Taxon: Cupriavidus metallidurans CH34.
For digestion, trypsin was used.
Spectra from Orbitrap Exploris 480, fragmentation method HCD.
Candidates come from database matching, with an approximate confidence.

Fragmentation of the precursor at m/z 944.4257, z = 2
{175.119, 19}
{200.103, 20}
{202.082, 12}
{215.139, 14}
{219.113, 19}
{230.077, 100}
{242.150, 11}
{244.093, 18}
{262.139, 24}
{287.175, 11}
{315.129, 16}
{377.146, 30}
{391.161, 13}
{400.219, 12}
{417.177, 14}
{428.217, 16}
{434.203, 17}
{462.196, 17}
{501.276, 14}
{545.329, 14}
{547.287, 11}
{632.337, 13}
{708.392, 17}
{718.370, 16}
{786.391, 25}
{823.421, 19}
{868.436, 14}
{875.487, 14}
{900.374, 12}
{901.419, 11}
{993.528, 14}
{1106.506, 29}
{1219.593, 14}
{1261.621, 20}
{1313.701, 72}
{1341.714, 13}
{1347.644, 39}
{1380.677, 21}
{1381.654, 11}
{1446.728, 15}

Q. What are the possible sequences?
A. DNFMSGDQAVDYGLIDK - almost certain, 99%

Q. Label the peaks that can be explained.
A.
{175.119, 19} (unassigned)
{200.103, 20} (unassigned)
{202.082, 12} (a2)
{215.139, 14} (unassigned)
{219.113, 19} (unassigned)
{230.077, 100} (b2)
{242.150, 11} (unassigned)
{244.093, 18} (unassigned)
{262.139, 24} (y2)
{287.175, 11} (unassigned)
{315.129, 16} (internal-DQA)
{377.146, 30} (b3)
{391.161, 13} (unassigned)
{400.219, 12} (unassigned)
{417.177, 14} (unassigned)
{428.217, 16} (unassigned)
{434.203, 17} (unassigned)
{462.196, 17} (unassigned)
{501.276, 14} (unassigned)
{545.329, 14} (y5)
{547.287, 11} (unassigned)
{632.337, 13} (unassigned)
{708.392, 17} (y6)
{718.370, 16} (unassigned)
{786.391, 25} (unassigned)
{823.421, 19} (y7)
{868.436, 14} (unassigned)
{875.487, 14} (unassigned)
{900.374, 12} (unassigned)
{901.419, 11} (unassigned)
{993.528, 14} (y9)
{1106.506, 29} (unassigned)
{1219.593, 14} (y11-NH3)
{1261.621, 20} (unassigned)
{1313.701, 72} (unassigned)
{1341.714, 13} (unassigned)
{1347.644, 39} (unassigned)
{1380.677, 21} (y13)
{1381.654, 11} (unassigned)
{1446.728, 15} (unassigned)
Further peaks fit a co-eluting peptide: EIAQVGAISANSDASIGER (2+, m/z 944.48): y1 175.119, y6 632.337, y11 1106.506, y14 1347.644, y15 1446.728